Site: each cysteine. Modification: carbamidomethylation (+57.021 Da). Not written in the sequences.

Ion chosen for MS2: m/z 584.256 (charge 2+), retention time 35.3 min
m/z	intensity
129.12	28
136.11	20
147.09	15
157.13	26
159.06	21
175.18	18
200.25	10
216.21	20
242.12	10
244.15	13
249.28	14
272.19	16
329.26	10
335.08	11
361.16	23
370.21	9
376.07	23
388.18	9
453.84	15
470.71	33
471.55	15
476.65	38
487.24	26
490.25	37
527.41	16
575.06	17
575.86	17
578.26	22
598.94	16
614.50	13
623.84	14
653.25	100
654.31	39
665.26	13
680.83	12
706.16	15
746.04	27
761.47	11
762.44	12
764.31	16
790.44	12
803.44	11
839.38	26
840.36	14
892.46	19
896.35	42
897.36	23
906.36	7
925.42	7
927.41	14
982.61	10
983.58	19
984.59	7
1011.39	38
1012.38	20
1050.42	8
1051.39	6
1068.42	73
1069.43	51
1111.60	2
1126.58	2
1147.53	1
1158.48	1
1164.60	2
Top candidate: VGDGWYEGER (high)
Chemical formula: C51H70N14O18
Intensity explained: 54%
Backbone bonds with an ion: 8 of 9
Protein: Rho guanine nucleotide exchange factor 26 (Arhgef26, D3YYY8)
Taxon: Mus musculus
Measured neutral mass: 1166.497 Da
Assigned peaks:
ion	m/z
a2	129.12
immonium Y	136.11
b2	157.13
immonium W	159.06
y1	175.18
a3	244.15
b3	272.19
b4	329.26
y3	361.16
a5	487.24
y4	490.25
y5	653.25
y5 isotope	654.31
y6	839.38
y6 isotope	840.36
y7	896.35
y7 isotope	897.36
y8	1011.39
y8 isotope	1012.38
y9-H2O	1050.42
y9	1068.42
y9 isotope	1069.43

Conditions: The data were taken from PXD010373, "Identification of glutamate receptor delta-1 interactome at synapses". The sample was sourced from Mus musculus. Sample conditions: strain: Swiss; material: brain synaptic membrane fraction; time: postnatal day 15; extract: immunoprecipitation, on-bead tryptic digest. Peptides were produced with trypsin as the protease. Fragmentation by HCD; spectra measured on Orbitrap Fusion Lumos. The fragment scans are low resolution (about ±0.5 m/z).